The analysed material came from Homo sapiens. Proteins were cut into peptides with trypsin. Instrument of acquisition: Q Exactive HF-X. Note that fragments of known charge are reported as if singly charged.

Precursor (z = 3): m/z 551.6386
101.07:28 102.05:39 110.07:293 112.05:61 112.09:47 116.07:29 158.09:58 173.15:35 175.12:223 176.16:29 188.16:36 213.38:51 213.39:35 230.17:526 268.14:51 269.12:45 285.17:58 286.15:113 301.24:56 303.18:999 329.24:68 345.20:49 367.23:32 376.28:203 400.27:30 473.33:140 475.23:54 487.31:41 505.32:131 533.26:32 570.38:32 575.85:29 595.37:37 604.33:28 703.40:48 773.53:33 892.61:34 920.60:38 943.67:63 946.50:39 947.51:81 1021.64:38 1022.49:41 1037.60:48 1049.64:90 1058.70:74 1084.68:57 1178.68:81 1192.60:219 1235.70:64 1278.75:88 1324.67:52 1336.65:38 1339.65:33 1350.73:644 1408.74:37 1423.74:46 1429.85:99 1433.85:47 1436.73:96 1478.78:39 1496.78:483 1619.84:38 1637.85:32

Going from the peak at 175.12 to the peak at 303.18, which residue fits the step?
Spacing 128.06 -> glutamine (Q), residue mass 128.06.

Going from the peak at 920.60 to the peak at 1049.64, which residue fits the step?
The residue mass of glutamate (E) is 129.04, which matches the gap of 129.04.

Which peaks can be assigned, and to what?
y1 +R at 175.12 | y2 +Q at 303.18 | y4 +GD at 475.23 | y9 at 1324.67 | b1 +[TMT6plex]-V at 329.24 | b3 +SK[TMT6plex] at 773.53 | b4 +F at 920.60 | b5 +E at 1049.64 | b6 +E at 1178.68 | b7 +G at 1235.70 | b8 +D at 1350.73 | b9 +Q at 1478.78 | y1-NH3 at 158.09 | y2-H2O at 285.17 | y2-NH3 at 286.15 | a1 at 301.24 | a4 at 892.61 | a5 at 1021.64 | immonium Q at 101.07 | immonium E at 102.05 | immonium R-NH3 at 112.09 | intact tag at 230.17

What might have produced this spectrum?
[TMT6plex]-VSK[TMT6plex]FEEGDQR
P(correct): 99%

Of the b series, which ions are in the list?
b1, b3, b4, b5, b6, b7, b8 and b9.

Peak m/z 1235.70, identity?
The peak at m/z 1235.70 is b7: the first 7 residues (VSKFEEG), charge 1+.

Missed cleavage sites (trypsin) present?
Yes: after K3 (1 in all).

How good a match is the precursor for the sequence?
Expected m/z 551.6385; deviation +0.3 ppm.